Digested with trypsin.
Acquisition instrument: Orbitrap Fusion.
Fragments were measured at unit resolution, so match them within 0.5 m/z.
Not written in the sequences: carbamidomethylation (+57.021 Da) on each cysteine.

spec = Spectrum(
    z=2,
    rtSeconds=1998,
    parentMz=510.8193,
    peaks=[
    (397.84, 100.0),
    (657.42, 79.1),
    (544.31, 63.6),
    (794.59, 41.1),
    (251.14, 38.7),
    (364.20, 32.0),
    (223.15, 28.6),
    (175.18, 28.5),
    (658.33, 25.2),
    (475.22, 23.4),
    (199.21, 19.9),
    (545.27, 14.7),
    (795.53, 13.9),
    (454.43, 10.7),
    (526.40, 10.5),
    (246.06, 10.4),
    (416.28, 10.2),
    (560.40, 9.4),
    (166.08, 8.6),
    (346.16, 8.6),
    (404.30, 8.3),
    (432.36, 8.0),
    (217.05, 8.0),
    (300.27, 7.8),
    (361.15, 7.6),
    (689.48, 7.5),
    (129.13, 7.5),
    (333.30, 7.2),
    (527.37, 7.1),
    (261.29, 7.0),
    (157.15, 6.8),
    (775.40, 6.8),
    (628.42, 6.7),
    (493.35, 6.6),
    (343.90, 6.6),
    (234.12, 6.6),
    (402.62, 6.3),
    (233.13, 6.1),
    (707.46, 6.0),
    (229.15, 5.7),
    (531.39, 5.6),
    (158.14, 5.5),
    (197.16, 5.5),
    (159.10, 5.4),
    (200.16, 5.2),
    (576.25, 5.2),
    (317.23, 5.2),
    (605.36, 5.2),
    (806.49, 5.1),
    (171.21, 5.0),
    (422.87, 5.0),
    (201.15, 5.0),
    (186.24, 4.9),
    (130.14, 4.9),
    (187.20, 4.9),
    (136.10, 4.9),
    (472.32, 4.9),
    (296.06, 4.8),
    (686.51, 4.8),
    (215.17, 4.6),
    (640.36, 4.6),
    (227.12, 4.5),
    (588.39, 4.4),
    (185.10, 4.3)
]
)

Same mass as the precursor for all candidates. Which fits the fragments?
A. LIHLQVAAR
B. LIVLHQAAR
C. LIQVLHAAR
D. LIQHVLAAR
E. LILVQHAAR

Option A. The number of matched b and y ions is 13 for A, 10 for B, 9 for C, 11 for D and 8 for E.

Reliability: 0.99
Annotated peaks: 397.84 [y7(2+)]; 657.42 [y6]; 544.31 [y5]; 794.59 [y7]; 364.20 [b3]; 175.18 [y1]; 658.33 [y6 M+1]; 199.21 [a2]; 545.27 [y5 M+1]; 795.53 [y7 M+1]; 454.43 [y8(2+)]; 246.06 [y2]; 416.28 [y4]; 346.16 [b3-18]; 300.27 [y3-17]; 157.15 [y1-18]; 775.40 [b7]; 229.15 [y2-17]; 317.23 [y3]; 605.36 [b5]; 686.51 [b6-18]; 640.36 [y6-17]; 227.12 [b2]; 588.39 [b5-17]